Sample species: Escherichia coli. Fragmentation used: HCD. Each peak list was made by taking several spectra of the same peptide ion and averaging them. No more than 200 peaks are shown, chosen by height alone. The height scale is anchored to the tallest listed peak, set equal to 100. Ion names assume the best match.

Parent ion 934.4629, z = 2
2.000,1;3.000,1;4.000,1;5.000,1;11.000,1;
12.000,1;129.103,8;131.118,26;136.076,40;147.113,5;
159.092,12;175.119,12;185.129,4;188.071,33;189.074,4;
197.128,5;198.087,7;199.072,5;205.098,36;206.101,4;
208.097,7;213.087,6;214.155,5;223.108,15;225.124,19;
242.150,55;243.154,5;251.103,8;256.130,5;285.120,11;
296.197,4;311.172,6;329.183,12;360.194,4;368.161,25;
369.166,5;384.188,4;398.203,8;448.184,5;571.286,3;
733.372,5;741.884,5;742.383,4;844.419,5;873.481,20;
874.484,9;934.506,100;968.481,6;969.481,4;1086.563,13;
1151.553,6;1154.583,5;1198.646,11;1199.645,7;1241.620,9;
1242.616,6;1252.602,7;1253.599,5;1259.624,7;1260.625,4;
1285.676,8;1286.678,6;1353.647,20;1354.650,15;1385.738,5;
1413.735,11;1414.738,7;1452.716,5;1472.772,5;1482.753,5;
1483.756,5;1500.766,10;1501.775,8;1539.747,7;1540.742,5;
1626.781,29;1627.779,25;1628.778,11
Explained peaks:
205.098 y1 +W
368.161 y2 +Y
1151.553 y9
1252.602 y10 +T
1353.647 y11 +T
1452.716 y12 +V
1539.747 y13 +S
1626.781 y14 +S
242.150 b2 +IQ
329.183 b3 +S
873.481 b8
1198.646 b11 +PDI
1285.676 b12 +S
1413.735 b13 +Q
1500.766 b14 +S
225.124 b2-NH3
311.172 b3-H2O
398.203 b4-H2O
1482.753 b14-H2O
741.884 b14-H2O^2
214.155 a2
1385.738 a13
1472.772 a14
213.087 internal PD
223.108 internal SY-CO
251.103 internal SY
136.076 imm(Y)
159.092 imm(W)
206.101 y1 iso1
243.154 b2 iso1
369.166 y2 iso1
742.383 b14-H2O^2 iso1
874.484 b8 iso1
1199.645 b11 iso1
1253.599 y10 iso1
1286.678 b12 iso1
1354.650 y11 iso1
1414.738 b13 iso1
1483.756 b14-H2O iso1
1501.775 b14 iso1
1540.742 y13 iso1
1627.779 y14 iso1
1628.778 y14 iso2
Candidate peptides:
1. IQSSVTTRPDISQSYW	secure
Modified residues: none; Molecular formula: C82H126N22O28; Monoisotopic mass: 1866.9112 Da; Bonds covered: 12 of 15; From protein: ATP-dependent RNA helicase DeaD (deaD, P0A9P6); Location: 210-225; Residues whose order the peaks leave open: I1-Q2, P9-I11